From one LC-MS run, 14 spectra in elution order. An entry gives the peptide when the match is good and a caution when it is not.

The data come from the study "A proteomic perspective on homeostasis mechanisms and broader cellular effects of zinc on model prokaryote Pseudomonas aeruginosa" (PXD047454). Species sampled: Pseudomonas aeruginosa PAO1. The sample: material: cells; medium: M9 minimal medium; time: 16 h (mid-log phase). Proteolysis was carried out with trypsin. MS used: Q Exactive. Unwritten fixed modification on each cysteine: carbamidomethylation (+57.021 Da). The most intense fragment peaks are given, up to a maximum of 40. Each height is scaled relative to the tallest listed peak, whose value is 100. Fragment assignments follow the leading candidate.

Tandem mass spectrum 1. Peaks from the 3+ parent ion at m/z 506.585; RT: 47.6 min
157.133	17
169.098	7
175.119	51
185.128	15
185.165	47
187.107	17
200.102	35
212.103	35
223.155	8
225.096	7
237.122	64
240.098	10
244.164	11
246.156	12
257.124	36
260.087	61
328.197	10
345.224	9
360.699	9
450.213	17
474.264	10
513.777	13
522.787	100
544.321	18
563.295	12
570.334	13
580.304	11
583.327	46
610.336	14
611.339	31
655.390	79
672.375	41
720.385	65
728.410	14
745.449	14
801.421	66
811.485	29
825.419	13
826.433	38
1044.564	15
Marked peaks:
175.119 → y1
246.156 → y2
260.087 → b3
360.699 → y6(2+)
474.264 → y8(2+)
513.777 → y9-H2O(2+)
522.787 → y9(2+)
580.304 → y10(2+)
583.327 → y5
720.385 → y6
1044.564 → y9
Rank 1: SGDVDPNLHSHLAR - almost certain
Bonds covered: 8 of 13
Taxon: Pseudomonas aeruginosa
Looks chimeric with: VLEQAQGIR (2+), giving y3 345.224, y5 544.321, y6 672.375, y7 801.421

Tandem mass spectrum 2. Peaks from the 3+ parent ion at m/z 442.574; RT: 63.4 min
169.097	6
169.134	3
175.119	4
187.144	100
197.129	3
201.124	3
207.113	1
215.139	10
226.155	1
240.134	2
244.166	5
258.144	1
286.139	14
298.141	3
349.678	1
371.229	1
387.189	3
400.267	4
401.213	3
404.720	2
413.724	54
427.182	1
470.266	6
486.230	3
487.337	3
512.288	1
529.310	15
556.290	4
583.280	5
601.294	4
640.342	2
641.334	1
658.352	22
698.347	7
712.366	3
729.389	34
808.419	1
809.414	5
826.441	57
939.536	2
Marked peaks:
169.097 → PA internal
187.144 → a2
197.129 → b2-H2O
215.139 → b2
226.155 → y2-H2O
244.166 → y2
286.139 → LGD internal
298.141 → PAE internal
387.189 → b4
400.267 → y3
404.720 → y7-H2O(2+)
413.724 → y7(2+)
427.182 → PAEE internal
470.266 → y8(2+)
486.230 → AEER internal
529.310 → y4
556.290 → y10(2+)
583.280 → PAEER internal
640.342 → y5-H2O
658.352 → y5
712.366 → y6-NH3
729.389 → y6
809.414 → y7-NH3
826.441 → y7
Rank 1: TLGDLPAEERPK - almost certain
Bonds covered: 8 of 11
Taxon: Pseudomonas aeruginosa

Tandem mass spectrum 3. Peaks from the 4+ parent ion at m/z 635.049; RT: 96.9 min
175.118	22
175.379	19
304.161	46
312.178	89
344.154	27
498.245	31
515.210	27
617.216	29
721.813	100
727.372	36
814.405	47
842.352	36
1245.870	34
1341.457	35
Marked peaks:
175.118 → y1
312.178 → y2
498.245 → y4
515.210 → b4
842.352 → b7
Rank 1: M[Oxidation]HMVPTEVIGTDPTTADNIADHR - less likely or MHM[Oxidation]VPTEVIGTDPTTADNIADHR - less likely
The fragments leave the site open.

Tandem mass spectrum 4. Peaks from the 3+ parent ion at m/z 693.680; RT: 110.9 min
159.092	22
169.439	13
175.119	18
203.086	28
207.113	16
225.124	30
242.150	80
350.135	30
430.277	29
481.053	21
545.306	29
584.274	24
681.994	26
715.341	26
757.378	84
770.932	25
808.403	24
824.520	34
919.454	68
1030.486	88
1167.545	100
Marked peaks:
159.092 → imm W
175.119 → y1
225.124 → b2-NH3
242.150 → b2
430.277 → y4
545.306 → y5
584.274 → y11(2+)
757.378 → y7
919.454 → y17(2+)
1030.486 → y10
1167.545 → y11
Rank 1: LQAQWTALHGSEPDDLAAR - highly likely
Bonds covered: 7 of 18
Taxon: Pseudomonas aeruginosa

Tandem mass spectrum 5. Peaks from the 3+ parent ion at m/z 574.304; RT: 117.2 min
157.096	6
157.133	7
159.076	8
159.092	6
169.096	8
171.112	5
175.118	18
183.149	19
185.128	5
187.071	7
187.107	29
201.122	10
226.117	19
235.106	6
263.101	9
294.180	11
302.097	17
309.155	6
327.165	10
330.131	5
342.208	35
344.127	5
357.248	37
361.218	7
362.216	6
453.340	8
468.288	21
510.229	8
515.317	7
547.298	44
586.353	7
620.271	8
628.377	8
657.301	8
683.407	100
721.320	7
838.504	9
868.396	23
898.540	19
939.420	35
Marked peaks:
159.076 → GT internal
169.096 → PA internal
171.112 → GL internal
226.117 → PAG internal
235.106 → DF-CO internal
263.101 → DF internal
327.165 → PAGT internal
342.208 → y7(2+)
357.248 → y3
515.317 → y5
586.353 → y6
683.407 → y7
721.320 → b7
868.396 → b8
939.420 → b9
Rank 1: NPHSGLDFAVPAGTPIK - highly likely
Bonds covered: 7 of 16
Taxon: Pseudomonas aeruginosa

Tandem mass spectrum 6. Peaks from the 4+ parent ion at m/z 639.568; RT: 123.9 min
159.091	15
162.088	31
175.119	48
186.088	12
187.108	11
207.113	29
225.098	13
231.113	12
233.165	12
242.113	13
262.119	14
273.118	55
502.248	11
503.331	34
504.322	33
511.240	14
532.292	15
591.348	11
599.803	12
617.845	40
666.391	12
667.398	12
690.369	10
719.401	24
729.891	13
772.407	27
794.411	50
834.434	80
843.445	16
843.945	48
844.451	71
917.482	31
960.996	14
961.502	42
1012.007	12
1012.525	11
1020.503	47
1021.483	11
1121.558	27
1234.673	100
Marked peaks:
175.119 → y1
186.088 → GQ internal
225.098 → SH internal
262.119 → FN internal
273.118 → b3
503.331 → y4
617.845 → y10(2+)
666.391 → y5
729.891 → y12(2+)
794.411 → y13(2+)
843.945 → y14(2+)
844.451 → y14(2+) 13C
917.482 → y15(2+)
960.996 → y16(2+)
1234.673 → y10
Rank 1: SGQFNTSFVESHPELTQYSIKR - highly likely
Bonds covered: 10 of 21
Taxon: Pseudomonas aeruginosa

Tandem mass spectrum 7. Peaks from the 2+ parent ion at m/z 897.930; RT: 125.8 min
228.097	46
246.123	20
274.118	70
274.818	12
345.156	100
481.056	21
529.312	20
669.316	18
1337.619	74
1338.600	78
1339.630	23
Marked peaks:
246.123 → a2
274.118 → b2
345.156 → b3
669.316 → y12(2+)
1337.619 → y12
Rank 1: SWALPASESEYQEGIK - about even

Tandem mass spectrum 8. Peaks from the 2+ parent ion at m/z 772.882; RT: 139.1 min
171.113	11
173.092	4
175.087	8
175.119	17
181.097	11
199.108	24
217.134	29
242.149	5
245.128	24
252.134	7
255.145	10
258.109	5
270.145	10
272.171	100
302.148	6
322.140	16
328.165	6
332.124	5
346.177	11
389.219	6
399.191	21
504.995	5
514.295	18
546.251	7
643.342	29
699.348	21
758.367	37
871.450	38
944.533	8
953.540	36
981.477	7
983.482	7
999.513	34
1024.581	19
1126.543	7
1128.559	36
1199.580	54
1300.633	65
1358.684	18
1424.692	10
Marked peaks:
171.113 → PT-CO internal
173.092 → TA internal
175.119 → y1
181.097 → PT-H2O internal
199.108 → PT internal
217.134 → a2
242.149 → QL internal
245.128 → b2
252.134 → PTA-H2O internal
255.145 → y2-NH3
258.109 → EQ internal
270.145 → PTA internal
272.171 → y2
328.165 → b3-H2O
346.177 → b3
514.295 → y4
546.251 → b5
643.342 → y5
699.348 → y12(2+)
758.367 → y6
871.450 → y7
999.513 → y8
1126.543 → b10-H2O
1128.559 → y9
1199.580 → y10
1300.633 → y11
Rank 1: FPTAEQLDELEPR - almost certain
Bonds covered: 11 of 12
Taxon: Pseudomonas aeruginosa

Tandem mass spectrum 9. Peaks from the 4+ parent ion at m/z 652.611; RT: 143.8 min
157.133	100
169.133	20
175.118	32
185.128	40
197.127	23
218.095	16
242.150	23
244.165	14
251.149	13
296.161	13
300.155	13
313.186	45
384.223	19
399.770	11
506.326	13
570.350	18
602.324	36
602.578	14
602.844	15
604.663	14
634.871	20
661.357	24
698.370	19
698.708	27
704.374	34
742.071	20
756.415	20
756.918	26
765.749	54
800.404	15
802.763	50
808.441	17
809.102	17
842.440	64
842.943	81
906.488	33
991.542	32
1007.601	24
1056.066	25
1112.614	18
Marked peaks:
157.133 → a2
175.118 → y1
185.128 → b2
242.150 → LQ internal
296.161 → b3-NH3
300.155 → IEG internal
313.186 → b3
384.223 → b4
399.770 → y7(2+)
506.326 → y9(2+)
570.350 → y10(2+)
604.663 → y16(3+)
634.871 → y11(2+)
661.357 → y18(3+)
704.374 → y19(3+)
742.071 → y20(3+)
756.415 → y13(2+)
756.918 → y13(2+) 13C
765.749 → y21(3+)
808.441 → y22(3+)
842.440 → y15(2+)
842.943 → y15(2+) 13C
906.488 → y16(2+)
991.542 → y18(2+)
1056.066 → y19(2+)
1112.614 → y20(2+)
Rank 1: ALQAIEGLKGDNEEQNVGIALLRR - almost certain
Bonds covered: 13 of 23
Taxon: Pseudomonas aeruginosa

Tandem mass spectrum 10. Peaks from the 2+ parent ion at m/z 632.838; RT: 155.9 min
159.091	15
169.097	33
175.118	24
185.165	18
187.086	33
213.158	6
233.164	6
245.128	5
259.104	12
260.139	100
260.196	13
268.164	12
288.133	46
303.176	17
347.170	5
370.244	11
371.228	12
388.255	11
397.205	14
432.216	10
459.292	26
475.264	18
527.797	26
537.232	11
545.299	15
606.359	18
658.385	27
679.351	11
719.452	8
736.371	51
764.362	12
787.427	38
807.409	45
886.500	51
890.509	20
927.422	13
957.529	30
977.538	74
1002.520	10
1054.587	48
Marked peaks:
159.091 → imm W
259.104 → SGN internal
260.139 → a2
260.196 → y2
288.133 → b2
347.170 → a3
370.244 → y3-H2O
371.228 → y3-NH3
388.255 → y3
459.292 → y4
606.359 → y5
890.509 → y8
977.538 → y9
Rank 1: TWSGNLFAQLK - almost certain
Bonds covered: 6 of 10
Taxon: Pseudomonas aeruginosa

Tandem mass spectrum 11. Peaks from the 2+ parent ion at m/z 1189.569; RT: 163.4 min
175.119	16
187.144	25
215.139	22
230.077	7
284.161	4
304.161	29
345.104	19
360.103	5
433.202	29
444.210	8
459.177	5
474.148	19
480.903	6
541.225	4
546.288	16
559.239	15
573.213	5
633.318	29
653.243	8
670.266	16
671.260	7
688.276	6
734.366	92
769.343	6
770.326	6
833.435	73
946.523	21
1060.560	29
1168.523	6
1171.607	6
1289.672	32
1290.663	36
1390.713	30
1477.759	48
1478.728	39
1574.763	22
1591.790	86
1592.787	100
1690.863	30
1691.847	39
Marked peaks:
175.119 → y1
187.144 → a2
215.139 → b2
230.077 → ND internal
304.161 → y2
345.104 → NDD internal
360.103 → DDE internal
433.202 → y3
444.210 → b4
474.148 → NDDE internal
541.225 → b5-H2O
546.288 → y4
559.239 → b5
633.318 → y5
670.266 → b6-H2O
671.260 → b6-NH3
688.276 → b6
734.366 → y6
769.343 → b7-H2O
770.326 → b7-NH3
833.435 → y7
946.523 → y8
1060.560 → y9
1171.607 → y10-NH3
1289.672 → y11
1390.713 → y12
1477.759 → y13
1574.763 → y14-NH3
1591.790 → y14
1592.787 → y14 13C
1690.863 → y15
Rank 1: TLNDDEVNSTTQNIVTSLEER - almost certain
Bonds covered: 17 of 20
Taxon: Pseudomonas aeruginosa

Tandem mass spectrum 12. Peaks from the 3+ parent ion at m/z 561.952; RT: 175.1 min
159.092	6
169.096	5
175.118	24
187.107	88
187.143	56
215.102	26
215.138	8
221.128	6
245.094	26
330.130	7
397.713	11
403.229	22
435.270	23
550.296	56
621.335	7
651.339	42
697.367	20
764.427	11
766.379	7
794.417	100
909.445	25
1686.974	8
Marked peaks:
175.118 → y1
187.143 → a2
215.138 → b2
403.229 → y3
550.296 → y4
651.339 → y5
764.427 → y6
Rank 1: TLPM[Oxidation]FNEALTFVER - highly likely
Bonds covered: 6 of 13
Taxon: Pseudomonas aeruginosa

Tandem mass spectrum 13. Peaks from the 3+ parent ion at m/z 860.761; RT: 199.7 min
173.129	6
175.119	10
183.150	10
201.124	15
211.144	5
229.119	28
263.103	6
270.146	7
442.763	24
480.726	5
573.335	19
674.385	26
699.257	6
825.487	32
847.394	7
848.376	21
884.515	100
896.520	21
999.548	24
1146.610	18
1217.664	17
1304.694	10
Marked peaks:
175.119 → y1
183.150 → PL-CO internal
201.124 → a2
211.144 → PL internal
229.119 → b2
263.103 → FD internal
442.763 → y8(2+)
573.335 → y5
674.385 → y6
848.376 → b7
884.515 → y8
999.548 → y9
1146.610 → y10
1217.664 → y11
1304.694 → y12
Rank 1: VELFDDEVESLSAFDPLTGEVIR - highly likely
Bonds covered: 10 of 22
Taxon: Pseudomonas aeruginosa

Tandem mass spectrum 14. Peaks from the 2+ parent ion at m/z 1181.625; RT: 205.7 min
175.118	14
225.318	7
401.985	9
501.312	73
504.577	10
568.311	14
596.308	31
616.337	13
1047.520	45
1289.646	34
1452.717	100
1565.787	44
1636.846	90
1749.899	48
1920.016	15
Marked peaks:
175.118 → y1
501.312 → y5
616.337 → y6
1047.520 → y10
1289.646 → y12
1452.717 → y13
1565.787 → y14
1749.899 → y16
1920.016 → y18
Rank 1: ALSGNGLLALYEISCALDGVAVR - highly likely
Bonds covered: 9 of 22
Taxon: Pseudomonas aeruginosa